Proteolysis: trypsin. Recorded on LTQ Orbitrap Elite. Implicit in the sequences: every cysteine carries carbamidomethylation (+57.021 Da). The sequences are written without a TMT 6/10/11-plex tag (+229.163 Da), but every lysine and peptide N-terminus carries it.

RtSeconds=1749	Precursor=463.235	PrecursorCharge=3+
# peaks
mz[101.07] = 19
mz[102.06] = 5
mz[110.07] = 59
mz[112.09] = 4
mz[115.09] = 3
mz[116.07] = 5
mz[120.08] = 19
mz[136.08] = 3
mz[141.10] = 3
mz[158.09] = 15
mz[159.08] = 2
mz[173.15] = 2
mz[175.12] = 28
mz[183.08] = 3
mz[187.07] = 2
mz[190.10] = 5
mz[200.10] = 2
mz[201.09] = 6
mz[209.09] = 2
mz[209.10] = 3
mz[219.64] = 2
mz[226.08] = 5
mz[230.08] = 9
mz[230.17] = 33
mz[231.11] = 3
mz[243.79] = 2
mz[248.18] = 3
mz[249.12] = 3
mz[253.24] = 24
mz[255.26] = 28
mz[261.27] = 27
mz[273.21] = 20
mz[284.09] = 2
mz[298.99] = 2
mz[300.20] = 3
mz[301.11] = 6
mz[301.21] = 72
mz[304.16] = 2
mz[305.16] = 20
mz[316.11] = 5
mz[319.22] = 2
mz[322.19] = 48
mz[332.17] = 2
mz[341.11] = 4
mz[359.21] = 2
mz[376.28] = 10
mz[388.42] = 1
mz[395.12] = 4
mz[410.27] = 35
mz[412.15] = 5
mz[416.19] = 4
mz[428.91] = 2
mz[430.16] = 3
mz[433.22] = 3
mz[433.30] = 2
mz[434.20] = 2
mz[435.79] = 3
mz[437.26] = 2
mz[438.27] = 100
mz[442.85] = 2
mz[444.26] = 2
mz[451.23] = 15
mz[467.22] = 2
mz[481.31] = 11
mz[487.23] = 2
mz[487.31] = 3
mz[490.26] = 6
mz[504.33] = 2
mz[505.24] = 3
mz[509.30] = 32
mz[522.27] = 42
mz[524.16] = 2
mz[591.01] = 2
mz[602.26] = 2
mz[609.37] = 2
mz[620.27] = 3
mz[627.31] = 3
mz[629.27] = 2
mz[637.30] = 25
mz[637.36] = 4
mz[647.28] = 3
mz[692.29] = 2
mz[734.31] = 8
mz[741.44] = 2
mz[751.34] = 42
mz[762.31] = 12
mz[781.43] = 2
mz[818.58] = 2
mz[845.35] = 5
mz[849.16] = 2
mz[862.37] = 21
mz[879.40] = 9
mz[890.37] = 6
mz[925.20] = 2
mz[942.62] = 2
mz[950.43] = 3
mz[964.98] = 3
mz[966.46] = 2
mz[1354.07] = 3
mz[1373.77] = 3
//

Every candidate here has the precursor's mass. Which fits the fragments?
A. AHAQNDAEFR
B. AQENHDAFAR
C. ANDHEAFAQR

A, peptide AHAQNDAEFR. In terms of matched b and y ions, the counts are 13 for A, 2 for B and 3 for C.

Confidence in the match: high
Ion assignments: 101.07 (immonium Q); 102.06 (immonium E); 110.07 (immonium H); 112.09 (immonium R-NH3); 120.08 (immonium F); 158.09 (y1-NH3); 159.08 (int. DA-CO); 175.12 (y1); 183.08 (int. AE-H2O); 187.07 (int. DA); 200.10 (int. AQ); 201.09 (int. AE); 209.10 (int. HA); 219.64 (b2++); 230.08 (int. ND); 230.17 (intact tag); 273.21 (a1); 301.11 (int. NDA); 301.21 (b1); 305.16 (y2-NH3); 316.11 (int. DAE); 322.19 (y2); 410.27 (a2); 430.16 (int. NDAE); 433.22 (y3-H2O); 434.20 (y3-NH3); 438.27 (b2); 451.23 (y3); 481.31 (a3); 505.24 (y4-NH3); 509.30 (b3); 522.27 (y4); 609.37 (a4); 620.27 (y5-NH3); 637.30 (y5); 637.36 (b4); 734.31 (y6-NH3); 751.34 (y6); 862.37 (y7-NH3); 879.40 (y7); 950.43 (y8)